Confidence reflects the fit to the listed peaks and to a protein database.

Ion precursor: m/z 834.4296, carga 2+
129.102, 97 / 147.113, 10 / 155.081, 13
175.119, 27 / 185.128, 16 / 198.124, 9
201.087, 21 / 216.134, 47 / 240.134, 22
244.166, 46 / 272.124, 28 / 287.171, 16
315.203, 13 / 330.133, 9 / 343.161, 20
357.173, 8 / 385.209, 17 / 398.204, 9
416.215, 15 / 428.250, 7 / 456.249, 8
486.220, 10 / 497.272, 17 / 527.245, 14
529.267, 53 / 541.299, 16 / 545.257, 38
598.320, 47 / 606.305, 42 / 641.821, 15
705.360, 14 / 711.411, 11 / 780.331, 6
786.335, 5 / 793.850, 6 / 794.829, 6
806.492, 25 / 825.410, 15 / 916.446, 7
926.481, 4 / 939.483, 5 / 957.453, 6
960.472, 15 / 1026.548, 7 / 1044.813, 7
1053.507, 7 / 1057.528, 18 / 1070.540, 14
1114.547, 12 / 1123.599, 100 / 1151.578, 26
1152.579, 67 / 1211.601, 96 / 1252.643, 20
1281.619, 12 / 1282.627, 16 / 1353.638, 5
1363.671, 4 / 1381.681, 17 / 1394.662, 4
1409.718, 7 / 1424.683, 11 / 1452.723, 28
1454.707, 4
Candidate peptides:
  SKAEEPSDLIGPEAPK (secure)
Error: +2.0 ppm | Share of listed intensity explained: 49% | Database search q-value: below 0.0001 | Organism: Mus musculus | Observed mass: 1666.845 Da
Explained peaks: [(147.113, "y1"), (244.166, "y2"), (315.203, "y3"), (541.299, "y5"), (598.320, "y6"), (711.411, "y7"), (1026.548, "y10"), (1123.599, "y11"), (1252.643, "y12"), (1381.681, "y13"), (1452.723, "y14"), (216.134, "b2"), (287.171, "b3"), (416.215, "b4"), (545.257, "b5"), (957.453, "b9"), (1070.540, "b10"), (1424.683, "b14"), (129.102, "y1-H2O"), (1363.671, "y13-H2O"), (198.124, "b2-H2O"), (398.204, "b4-H2O"), (527.245, "b5-H2O"), (1053.507, "b10-NH3"), (155.081, "internal GP"), (201.087, "internal AE"), (330.133, "internal AEE")]

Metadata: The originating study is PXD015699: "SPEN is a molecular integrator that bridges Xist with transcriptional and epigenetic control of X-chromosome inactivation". Origin (species): Mus musculus. The sample: material: nuclear extract; extract: GFP-trap immunoprecipitate. The peptides result from digestion with trypsin. The mass spectrometer used was Q Exactive HF-X, with HCD as the fragmentation method.